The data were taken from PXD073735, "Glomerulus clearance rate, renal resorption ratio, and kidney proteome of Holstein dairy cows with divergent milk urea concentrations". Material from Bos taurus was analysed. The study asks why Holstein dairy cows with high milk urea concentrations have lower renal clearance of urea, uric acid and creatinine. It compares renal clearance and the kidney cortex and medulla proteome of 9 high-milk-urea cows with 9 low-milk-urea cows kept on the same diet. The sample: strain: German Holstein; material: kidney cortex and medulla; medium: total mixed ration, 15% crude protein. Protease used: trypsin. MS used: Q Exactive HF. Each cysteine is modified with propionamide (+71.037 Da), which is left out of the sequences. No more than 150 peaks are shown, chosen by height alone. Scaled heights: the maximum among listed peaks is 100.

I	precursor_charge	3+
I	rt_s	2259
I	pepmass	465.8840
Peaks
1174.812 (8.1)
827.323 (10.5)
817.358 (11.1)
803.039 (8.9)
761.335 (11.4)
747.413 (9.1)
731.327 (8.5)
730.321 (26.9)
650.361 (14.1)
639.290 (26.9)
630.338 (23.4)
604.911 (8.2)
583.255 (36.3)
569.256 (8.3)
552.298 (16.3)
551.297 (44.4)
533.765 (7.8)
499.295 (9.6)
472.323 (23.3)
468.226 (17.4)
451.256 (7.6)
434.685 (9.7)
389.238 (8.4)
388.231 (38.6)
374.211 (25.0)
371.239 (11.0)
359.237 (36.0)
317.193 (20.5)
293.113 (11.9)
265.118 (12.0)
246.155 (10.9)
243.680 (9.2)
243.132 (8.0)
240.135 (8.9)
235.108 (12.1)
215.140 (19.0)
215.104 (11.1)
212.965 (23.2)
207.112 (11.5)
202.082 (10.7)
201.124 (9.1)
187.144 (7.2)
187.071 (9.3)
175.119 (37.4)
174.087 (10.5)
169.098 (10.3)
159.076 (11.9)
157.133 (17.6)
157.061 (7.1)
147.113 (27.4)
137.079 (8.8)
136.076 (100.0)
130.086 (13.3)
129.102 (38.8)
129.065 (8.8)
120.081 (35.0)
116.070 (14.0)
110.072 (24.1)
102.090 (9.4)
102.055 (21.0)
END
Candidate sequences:
- VDASDEEVYAAAR (confidence 99%)
Mods: none | Elemental formula: C58H90N16O24 | Calculated monoisotopic mass: 1394.6314 Da | Matched intensity: 31% | Backbone bonds with an ion: 7 of 12 | Protein: Mitochondrial potassium channel ATP-binding subunit (ABCB8, G3MYQ9) | Species: Bos taurus | Precursor neutral mass: 1394.630 Da
Fragment matches: 175.12 y1, 246.16 y2, 317.19 y3, 388.23 y4, 551.30 y5, 650.36 y6, 215.10 b2, 102.06 imm(E), 136.08 imm(Y), 137.08 imm(Y) isotope, 389.24 y4 isotope, 552.30 y5 isotope